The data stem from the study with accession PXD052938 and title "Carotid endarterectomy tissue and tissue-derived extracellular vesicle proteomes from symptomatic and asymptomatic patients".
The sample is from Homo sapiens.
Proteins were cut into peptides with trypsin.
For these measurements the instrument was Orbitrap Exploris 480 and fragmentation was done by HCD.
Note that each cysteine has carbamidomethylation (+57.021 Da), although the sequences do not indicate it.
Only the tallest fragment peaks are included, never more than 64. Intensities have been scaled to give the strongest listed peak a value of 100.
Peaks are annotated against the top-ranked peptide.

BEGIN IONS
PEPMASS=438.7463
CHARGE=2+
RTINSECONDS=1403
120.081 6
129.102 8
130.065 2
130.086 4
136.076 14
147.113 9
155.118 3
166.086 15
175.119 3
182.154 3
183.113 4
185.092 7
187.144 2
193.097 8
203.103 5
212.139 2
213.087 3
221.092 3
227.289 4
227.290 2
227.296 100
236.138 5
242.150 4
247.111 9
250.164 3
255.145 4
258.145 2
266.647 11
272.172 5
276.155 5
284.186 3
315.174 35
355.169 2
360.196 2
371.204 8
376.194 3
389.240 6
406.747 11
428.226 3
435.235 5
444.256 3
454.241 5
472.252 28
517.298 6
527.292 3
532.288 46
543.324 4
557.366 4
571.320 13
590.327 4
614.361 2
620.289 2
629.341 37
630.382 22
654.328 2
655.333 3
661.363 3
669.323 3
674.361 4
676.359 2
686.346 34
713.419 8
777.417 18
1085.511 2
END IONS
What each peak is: 147.113 (y1 +K); 276.155 (y2 +E); 389.240 (y3 +L); 517.298 (y4 +Q); 630.382 (y5 +L); 777.417 (y6 +M[Oxidation]); 247.111 (b2 +VM[Oxidation]); 360.196 (b3 +L); 129.102 (y1-H2O); 130.086 (y1-NH3); 258.145 (y2-H2O); 713.419 (y6-CH4SO); 183.113 (b2-CH4SO); 406.747 (p-CH4SO++)
Suggested sequence: VM[Oxidation]LQLEK
Match probability: 90%
Other possibilities: none
PTMs: oxidation on M2; Elemental formula: C38H69N9O12S; Theoretical neutral mass: 875.4786 Da; Bond coverage: 6 of 6; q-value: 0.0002; From protein: Inositol polyphosphate-5-phosphatase A (INPP5A, Q14642); Residues: 277-283; Measured neutral mass: 875.478 Da; Stretches of unproven order: none